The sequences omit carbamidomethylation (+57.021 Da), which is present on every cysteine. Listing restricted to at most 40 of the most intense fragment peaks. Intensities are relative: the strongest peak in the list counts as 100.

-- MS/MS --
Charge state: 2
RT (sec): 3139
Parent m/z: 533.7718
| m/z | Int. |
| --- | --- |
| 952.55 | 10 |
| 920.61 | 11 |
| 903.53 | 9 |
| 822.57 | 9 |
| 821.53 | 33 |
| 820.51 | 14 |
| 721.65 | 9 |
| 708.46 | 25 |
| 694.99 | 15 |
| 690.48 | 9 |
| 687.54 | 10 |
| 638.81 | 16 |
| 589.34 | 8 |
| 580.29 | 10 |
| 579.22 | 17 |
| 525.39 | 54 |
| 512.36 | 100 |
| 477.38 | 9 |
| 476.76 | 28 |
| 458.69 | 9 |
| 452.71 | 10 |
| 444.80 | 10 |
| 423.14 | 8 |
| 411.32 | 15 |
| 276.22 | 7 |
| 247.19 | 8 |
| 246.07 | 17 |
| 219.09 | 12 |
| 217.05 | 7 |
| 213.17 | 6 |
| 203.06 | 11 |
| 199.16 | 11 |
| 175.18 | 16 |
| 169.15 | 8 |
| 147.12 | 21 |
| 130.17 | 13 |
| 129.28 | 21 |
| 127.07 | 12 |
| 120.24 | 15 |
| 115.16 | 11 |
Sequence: [Carbamyl]-AMIERFEK
Confidence in the match: probable, 90%
Modified residues: carbamylation on the N-terminus
Elemental formula: C46H75N13O14S
Monoisotopic mass: 1065.5277 Da
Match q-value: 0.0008
Source protein: Large ribosomal subunit protein uL4 (rplD, A9W4Q2)
Order not shown by the fragments: none
Fragment assignments:
| m/z | ion |
|---|---|
| 115.16 | b1 |
| 120.24 | Imm-F |
| 129.28 | y1-H2O |
| 147.12 | y1 |
| 246.07 | b2 |
| 276.22 | y2 |
| 411.32 | y6^2 |
| 423.14 | y3 |
| 476.76 | y7^2 |
| 579.22 | y4 |
| 690.48 | y5-H2O |
| 708.46 | y5 |
| 821.53 | y6 |
| 822.57 | y6+i |
| 903.53 | b7-NH3 |
| 920.61 | b7 |
| 952.55 | y7 |

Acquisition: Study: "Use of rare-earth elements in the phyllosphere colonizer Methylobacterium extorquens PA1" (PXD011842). This sample is of Methylorubrum extorquens PA1 origin. Peptides were produced with trypsin as the protease. Note that the data were acquired on Orbitrap Fusion with HCD fragmentation. Fragment tolerance: 0.5 m/z.